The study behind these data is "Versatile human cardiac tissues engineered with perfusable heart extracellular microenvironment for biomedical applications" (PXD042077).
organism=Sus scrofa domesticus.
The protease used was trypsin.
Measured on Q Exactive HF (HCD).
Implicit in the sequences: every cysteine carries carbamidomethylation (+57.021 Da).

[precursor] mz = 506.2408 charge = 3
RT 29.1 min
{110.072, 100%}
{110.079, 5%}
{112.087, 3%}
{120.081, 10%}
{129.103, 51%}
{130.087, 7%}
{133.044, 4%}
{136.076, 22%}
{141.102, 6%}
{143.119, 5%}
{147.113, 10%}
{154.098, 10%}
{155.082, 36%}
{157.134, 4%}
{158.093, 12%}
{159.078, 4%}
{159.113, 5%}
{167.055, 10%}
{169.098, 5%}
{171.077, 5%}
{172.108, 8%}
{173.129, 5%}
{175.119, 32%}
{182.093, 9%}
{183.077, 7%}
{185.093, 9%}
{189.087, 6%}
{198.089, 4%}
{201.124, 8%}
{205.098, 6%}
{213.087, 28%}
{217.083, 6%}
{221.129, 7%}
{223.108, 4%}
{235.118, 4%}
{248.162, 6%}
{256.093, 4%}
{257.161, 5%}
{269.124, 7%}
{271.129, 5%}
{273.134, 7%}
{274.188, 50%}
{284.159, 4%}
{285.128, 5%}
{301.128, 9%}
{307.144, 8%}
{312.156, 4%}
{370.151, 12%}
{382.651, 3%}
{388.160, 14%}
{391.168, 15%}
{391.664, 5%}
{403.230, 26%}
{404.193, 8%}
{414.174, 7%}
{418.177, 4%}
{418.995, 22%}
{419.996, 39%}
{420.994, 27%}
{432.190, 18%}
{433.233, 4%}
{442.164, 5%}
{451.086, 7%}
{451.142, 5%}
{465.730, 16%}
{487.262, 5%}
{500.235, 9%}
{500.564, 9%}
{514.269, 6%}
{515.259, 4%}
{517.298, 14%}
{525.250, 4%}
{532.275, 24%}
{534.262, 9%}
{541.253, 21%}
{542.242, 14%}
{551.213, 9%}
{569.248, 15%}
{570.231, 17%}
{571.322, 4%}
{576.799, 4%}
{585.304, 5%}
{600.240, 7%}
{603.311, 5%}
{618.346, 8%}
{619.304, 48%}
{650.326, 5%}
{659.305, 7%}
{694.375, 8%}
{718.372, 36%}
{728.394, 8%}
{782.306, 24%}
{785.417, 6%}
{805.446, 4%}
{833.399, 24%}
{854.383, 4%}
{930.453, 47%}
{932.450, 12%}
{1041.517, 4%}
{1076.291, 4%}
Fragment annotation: 110.072 = imm H; 274.188 = y2; 619.304 = y5; 930.453 = y8; 718.372 = y6; 175.119 = y1; 213.087 = internal PD; 403.230 = y3; 782.306 = b7-NH3; 833.399 = y7; 532.275 = y4; 136.076 = imm Y; 432.190 = b4-H2O; 570.231 = b5-NH3; 465.730 = y8 2+; 391.168 = b7-H2O 2+; 569.248 = b5-H2O; 388.160 = internal SYH; 158.093 = y1-NH3; 370.151 = internal SYH-H2O; 185.093 = internal PD-CO; 182.093 = b2-H2O; 500.564 = parent-NH3 3+; 534.262 = y9 2+; 500.235 = parent-H2O 3+; 301.128 = internal YH; 172.108 = a2; 273.134 = internal YH-CO; 183.077 = b2-NH3; 269.124 = b3-H2O; 659.305 = y11 2+; 217.083 = internal SE; 514.269 = y4-H2O; 189.087 = internal SE-CO; 285.128 = b5-H2O 2+; 391.664 = b7-NH3 2+; 257.161 = y2-NH3; 235.118 = internal HP; 525.250 = y9-H2O 2+; 312.156 = internal PDV; 159.078 = internal AS; 112.087 = imm R-NH3
Call: QASYHPDVSEEVR (confidence 99%)
PTMs: none
Neutral mass: 1515.701 Da
Residues the ladder does not order: Q1-A2, S3-Y4